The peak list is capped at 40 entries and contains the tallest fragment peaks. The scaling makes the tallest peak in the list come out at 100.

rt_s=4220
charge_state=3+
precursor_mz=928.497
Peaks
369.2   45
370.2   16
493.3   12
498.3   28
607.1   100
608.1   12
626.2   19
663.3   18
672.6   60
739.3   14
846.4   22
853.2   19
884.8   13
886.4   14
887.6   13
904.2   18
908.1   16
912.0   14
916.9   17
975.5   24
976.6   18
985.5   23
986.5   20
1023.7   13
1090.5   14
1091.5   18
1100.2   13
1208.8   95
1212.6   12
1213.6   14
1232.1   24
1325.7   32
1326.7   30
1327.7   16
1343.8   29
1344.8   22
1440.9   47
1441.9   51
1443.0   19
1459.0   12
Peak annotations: 369.2: y3 | 370.2: y3 isotope | 493.3: b7++ | 498.3: y4 | 607.1: b9++ | 626.2: y5 | 672.6: y12++ | 739.3: y6 | 884.8: b15++ | 886.4: b6 | 985.5: b7 or y18++ | 1212.6: b9 | 1325.7: b10 | 1326.7: b10 isotope | 1343.8: y12 | 1344.8: y12 isotope | 1440.9: b11 | 1459.0: y13
Candidate: [+229.1629]-TIQNEAVNLLDPGSSYLLQEPPR
How sure: probable, 90%
Modifications: a TMT 6/10/11-plex tag on the N-terminus | Chemical formula: C120[13C]4H200N31[15N]O40 | Calculated mass: 2782.4704 Da | Matched intensity: 52% | Measured neutral mass: 2782.469 Da | Residues the ladder does not order: T1-A6, N8-L9, P12-S15, Y16-L17, P21-R23

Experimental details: The analysed material came from Homo sapiens. Doxycycline-induced AT1R-APEX cells, biotin-phenol/H2O2 labeling, TCA precipitation, streptavidin enrichment, LysC/trypsin on-bead digestion, SL-TMT labeling and pooling, Sep-Pak C18; Orbitrap Fusion / Fusion Lumos LC-MS/MS. Experimental condition: material: cells (streptavidin-enriched proximity-labeled proteins); genotype: doxycycline-inducible AT1R-APEX overexpression; extract: biotin-streptavidin enrichment; method: TMT multiplexed labeling, Orbitrap. Digestion: trypsin. Ion dissociation was performed by CID. Expect fragment mass errors of up to 0.5 m/z.